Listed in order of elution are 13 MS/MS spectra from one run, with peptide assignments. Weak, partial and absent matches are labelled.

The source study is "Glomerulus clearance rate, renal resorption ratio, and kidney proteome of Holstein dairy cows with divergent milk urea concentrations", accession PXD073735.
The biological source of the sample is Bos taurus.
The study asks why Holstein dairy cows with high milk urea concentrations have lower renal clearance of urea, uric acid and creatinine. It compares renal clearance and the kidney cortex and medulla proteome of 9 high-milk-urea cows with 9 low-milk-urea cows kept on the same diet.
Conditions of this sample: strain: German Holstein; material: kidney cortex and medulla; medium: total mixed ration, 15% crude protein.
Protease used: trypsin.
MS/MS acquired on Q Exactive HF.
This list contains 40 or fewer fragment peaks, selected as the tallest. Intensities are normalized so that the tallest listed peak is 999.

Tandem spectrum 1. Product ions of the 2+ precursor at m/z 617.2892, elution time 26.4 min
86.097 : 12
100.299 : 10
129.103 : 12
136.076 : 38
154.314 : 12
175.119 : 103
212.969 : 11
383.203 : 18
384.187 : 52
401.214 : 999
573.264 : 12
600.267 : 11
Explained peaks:
175.12 y1
401.21 y3
383.20 y3-18
384.19 y3-17
Potential peptides:
1. KGSPDSMEPER picked at isotope +1, uncertain, 45%
2. something unlisted, uncertain, 55%

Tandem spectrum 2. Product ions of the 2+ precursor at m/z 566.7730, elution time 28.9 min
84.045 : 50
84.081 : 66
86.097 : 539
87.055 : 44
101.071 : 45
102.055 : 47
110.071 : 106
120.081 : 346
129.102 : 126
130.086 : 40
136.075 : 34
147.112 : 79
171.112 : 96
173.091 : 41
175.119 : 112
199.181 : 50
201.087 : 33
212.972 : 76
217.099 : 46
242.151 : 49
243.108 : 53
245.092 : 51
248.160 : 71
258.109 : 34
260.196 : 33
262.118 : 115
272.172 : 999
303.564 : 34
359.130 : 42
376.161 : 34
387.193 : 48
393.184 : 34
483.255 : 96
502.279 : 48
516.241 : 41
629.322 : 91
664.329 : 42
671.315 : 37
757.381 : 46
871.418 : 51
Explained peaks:
175.12 y1
272.17 y2
387.19 y3
516.24 y4
629.32 y5
757.38 y6
871.42 y7
262.12 b2
376.16 b3
245.09 b2-17
359.13 b3-17
242.15 internal QL
243.11 internal NQ
84.05 immonium Q-17
86.10 immonium L/I
87.06 immonium N
101.07 immonium Q
120.08 immonium F
Potential peptides:
1. FNNQLQ(deam)DPR, secure, 99%
Chemical formula: C48H73N15O17

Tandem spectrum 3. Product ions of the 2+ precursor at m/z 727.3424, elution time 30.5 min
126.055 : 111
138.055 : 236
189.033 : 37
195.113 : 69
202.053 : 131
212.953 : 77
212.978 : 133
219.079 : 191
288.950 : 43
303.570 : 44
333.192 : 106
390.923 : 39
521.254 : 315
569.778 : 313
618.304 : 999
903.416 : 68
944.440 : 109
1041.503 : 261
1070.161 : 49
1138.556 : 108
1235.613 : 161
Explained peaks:
333.19 y2
944.44 y9
1041.50 y10
521.25 y10^2
1138.56 y11
569.78 y11^2
1235.61 y12
618.30 y12^2
219.08 b2
195.11 internal PP
Potential peptides:
1. AM(ox)PPPPGSSGPEWK, probable, 90%
Chemical formula: C65H96N16O20S

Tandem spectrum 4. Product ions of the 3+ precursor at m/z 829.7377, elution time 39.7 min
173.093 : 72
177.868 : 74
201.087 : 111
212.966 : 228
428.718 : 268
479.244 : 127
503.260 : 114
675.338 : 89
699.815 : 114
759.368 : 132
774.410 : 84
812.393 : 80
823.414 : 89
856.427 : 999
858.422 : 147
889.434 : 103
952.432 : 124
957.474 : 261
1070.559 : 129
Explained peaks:
503.26 y5
759.37 y8
856.43 y9
428.72 y9^2
957.47 y10
479.24 y10^2
1070.56 y11
858.42 b8
Potential peptides:
1. KEDVVASEEETQALTPGAQGPSSR picked at isotope +1, probable, 90%
Chemical formula: C102H168N30O42

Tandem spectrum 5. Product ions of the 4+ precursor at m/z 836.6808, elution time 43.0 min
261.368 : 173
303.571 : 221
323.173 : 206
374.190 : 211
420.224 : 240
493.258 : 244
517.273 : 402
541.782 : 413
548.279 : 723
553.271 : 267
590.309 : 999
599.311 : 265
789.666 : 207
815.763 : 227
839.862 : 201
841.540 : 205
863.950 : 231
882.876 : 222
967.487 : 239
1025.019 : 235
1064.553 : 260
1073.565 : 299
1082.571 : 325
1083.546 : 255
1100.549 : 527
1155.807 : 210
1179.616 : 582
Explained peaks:
493.26 y9^2
1082.57 y10
541.78 y10^2
1179.62 y11
590.31 y11^2
863.95 y16^2
1025.02 y19^2
1073.57 y20^2
553.27 b5
1100.55 b10
967.49 y9-18
1064.55 y10-18
323.17 internal QPP
420.22 internal QPPP
517.27 internal PPPPQ
548.28 internal PPPQQ
Potential peptides:
1. APQQQPPPQQPPPPQPPPQQPPPPPTYSPAR picked at isotope +1, probable, 90%
Chemical formula: C153H228N42O43

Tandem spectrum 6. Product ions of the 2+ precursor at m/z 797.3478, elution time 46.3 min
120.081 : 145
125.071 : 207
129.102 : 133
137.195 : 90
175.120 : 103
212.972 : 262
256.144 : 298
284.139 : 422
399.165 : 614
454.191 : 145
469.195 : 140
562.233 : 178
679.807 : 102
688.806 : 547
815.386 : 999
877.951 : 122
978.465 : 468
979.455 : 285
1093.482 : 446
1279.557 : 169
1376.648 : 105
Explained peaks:
815.39 y7
978.47 y8
1093.48 y9
1279.56 y10
688.81 y11^2
129.10 y1-18
679.81 y11-18^2
256.14 internal PW-28
284.14 internal PW
399.17 internal DPW
562.23 internal PWDY
Potential peptides:
1. TDPWDYPENQEAK picked at isotope +1, probable, 90%
Chemical formula: C70H97N17O26

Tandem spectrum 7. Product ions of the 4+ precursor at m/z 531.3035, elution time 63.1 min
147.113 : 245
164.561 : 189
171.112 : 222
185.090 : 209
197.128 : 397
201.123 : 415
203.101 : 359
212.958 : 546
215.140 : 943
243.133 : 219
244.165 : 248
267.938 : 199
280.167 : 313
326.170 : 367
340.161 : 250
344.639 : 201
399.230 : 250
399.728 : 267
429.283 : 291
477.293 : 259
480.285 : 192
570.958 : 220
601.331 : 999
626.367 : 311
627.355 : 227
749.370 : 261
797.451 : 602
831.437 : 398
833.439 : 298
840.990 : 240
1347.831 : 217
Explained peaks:
147.11 y1
244.17 y2
429.28 y4
601.33 y6
797.45 y8
399.23 y8^2
626.37 y12^2
243.13 b2
326.17 b3-18
215.14 a2
185.09 internal PS
197.13 internal PV
201.12 internal SL
399.73 y8^2 M+1
Potential peptides:
1. ELTPSLLDVKNLPVGDGKPK picked at isotope +2, favoured, 65%
2. ELTPSLLDVKN(deam)LPVGDGKPK picked at isotope +1, outside chance, 20%
A deamidated peptide is hard to tell from a heavier isotope of the unmodified one.

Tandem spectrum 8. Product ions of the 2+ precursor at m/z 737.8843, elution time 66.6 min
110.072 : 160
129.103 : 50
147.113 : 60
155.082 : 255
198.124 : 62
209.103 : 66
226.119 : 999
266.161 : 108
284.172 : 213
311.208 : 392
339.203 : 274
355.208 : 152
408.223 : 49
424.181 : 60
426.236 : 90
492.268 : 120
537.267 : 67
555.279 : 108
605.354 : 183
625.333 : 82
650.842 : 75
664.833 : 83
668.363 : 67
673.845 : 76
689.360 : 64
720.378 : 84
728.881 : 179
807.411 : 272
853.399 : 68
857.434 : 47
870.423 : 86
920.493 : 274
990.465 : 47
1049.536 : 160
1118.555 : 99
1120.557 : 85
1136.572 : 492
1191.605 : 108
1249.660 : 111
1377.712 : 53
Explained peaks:
147.11 y1
284.17 y2
355.21 y3
492.27 y4
605.35 y5
720.38 y6
807.41 y7
920.49 y8
1049.54 y9
1136.57 y10
1249.66 y11
625.33 y11^2
1377.71 y13
689.36 y13^2
155.08 b2
226.12 b3
339.20 b4
426.24 b5
555.28 b6
668.36 b7
870.42 b9
1120.56 b11
1191.61 b12
664.83 b13^2
129.10 y1-18
266.16 y2-18
1118.56 y10-18
408.22 b5-18
537.27 b6-18
198.12 a3
311.21 a4
728.88 precursor-18^2
209.10 internal HA
110.07 immonium H
Potential peptides:
1. PGALSELSDLHAHK, secure, 99%
Chemical formula: C64H103N19O21

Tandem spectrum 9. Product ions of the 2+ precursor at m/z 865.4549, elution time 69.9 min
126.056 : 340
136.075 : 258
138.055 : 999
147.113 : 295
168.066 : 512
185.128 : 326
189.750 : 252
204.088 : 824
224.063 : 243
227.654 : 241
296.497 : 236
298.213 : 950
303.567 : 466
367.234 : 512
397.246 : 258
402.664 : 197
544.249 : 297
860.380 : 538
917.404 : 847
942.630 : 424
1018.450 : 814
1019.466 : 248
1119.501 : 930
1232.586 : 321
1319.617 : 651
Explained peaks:
147.11 y1
544.25 y4
860.38 y8
917.40 y9
1018.45 y10
1119.50 y11
1232.59 y12
1319.62 y13
185.13 b2
298.21 b3
Potential peptides:
1. LAILSLTTGGTASM(diox)FSK, probable, 85%
2. something unlisted, outside chance, 15%
Chemical formula: C75H128N18O26S

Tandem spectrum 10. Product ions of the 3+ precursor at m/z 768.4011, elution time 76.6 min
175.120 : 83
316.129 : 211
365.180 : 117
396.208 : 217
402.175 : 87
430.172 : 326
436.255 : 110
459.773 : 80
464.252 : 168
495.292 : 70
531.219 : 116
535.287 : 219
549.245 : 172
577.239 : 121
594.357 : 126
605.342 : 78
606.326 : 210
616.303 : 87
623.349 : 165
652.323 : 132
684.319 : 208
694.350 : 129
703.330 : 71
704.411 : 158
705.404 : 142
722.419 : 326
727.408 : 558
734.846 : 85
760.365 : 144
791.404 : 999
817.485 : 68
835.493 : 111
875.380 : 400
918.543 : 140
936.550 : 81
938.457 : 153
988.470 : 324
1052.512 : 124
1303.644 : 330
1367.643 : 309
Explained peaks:
175.12 y1
694.35 y6
791.40 y7
396.21 y7^2
1052.51 y9
1367.64 y11
684.32 y11^2
734.85 y12^2
623.35 b7
722.42 b8
835.49 b9
936.55 b10
727.41 y7-64
1303.64 y11-64
652.32 y11-64^2
365.18 b4-17
464.25 b5-17
535.29 b6-17
605.34 b7-18
606.33 b7-17
704.41 b8-18
705.40 b8-17
817.49 b9-18
918.54 b10-18
316.13 internal PW(diox)
430.17 internal PW(diox)N
495.29 internal PVGVAA
531.22 internal TPW(diox)N
577.24 internal PW(diox)NF
Potential peptides:
1. QPVGVAAVITPW(diox)NFPSAM(ox)ITR, uncertain, 40%
2. something unlisted, uncertain, 60%

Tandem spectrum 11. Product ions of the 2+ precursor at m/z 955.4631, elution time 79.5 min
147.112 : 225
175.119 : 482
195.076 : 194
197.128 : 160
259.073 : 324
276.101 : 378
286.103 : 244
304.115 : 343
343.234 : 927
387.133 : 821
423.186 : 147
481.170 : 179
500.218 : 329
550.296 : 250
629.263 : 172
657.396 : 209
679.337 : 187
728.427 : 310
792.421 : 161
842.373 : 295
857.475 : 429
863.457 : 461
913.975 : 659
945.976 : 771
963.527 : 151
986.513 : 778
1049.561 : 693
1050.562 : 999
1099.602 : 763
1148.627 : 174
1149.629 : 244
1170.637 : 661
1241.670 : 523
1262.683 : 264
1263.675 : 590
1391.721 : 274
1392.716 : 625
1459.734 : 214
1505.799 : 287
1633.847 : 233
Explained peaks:
147.11 y1
343.23 y3
657.40 y6
728.43 y7
857.48 y8
986.51 y9
1099.60 y10
550.30 y10^2
1170.64 y11
1241.67 y12
1459.73 y13
304.12 b3
286.10 b3-18
481.17 internal DFW(diox)
Potential peptides:
1. TSDFW(diox)AALEEASNLPVK, probable, 90%
Chemical formula: C85H128N20O30

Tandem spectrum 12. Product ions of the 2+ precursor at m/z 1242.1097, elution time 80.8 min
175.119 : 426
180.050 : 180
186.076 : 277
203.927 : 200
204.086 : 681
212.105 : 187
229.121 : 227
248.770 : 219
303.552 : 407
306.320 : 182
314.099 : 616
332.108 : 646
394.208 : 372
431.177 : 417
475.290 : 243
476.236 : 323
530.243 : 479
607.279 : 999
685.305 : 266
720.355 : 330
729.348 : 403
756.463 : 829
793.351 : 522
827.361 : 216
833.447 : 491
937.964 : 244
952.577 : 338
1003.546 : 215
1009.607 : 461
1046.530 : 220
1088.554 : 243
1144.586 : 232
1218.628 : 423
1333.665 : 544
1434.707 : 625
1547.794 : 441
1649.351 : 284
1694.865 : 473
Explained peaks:
476.24 y4
607.28 y5
720.36 y6
833.45 y7
1003.55 y9
1218.63 y12
1333.67 y13
1434.71 y14
1547.79 y15
1694.87 y16
1144.59 y11-17
685.31 b8-17
Potential peptides:
1. GTVTAANSSFLTDGASAVLIMAEEK, probable, 90%
Chemical formula: C106H175N27O39S

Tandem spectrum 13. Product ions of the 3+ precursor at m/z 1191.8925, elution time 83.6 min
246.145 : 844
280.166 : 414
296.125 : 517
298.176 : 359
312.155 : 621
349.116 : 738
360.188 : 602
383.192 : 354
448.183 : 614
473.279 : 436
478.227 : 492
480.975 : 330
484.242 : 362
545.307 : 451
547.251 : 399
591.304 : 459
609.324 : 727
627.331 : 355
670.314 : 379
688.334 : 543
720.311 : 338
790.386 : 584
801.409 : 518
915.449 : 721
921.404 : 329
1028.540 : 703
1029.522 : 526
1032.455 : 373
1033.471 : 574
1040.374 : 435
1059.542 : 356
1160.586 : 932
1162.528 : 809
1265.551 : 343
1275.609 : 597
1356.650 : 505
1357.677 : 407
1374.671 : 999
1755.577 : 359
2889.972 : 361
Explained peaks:
246.15 y2
360.19 y3
473.28 y4
1160.59 y11
627.33 b6
790.39 b7
1033.47 b9
1162.53 b10
1275.61 b11
1374.67 b12
296.13 b3-18
609.32 b6-18
1356.65 b12-18
1357.68 b12-17
280.17 internal SPL-18
298.18 internal SPL
312.16 internal PVD
349.12 internal SM(ox)N
383.19 internal PVDA
448.18 internal VSM(ox)N
478.23 internal SLYN
484.24 internal PVDAT
Potential peptides:
1. ESPLSLYNEELVSM(ox)NVQGDYEPVDATGFININ, probable, 90%
Chemical formula: C156H237N37O57S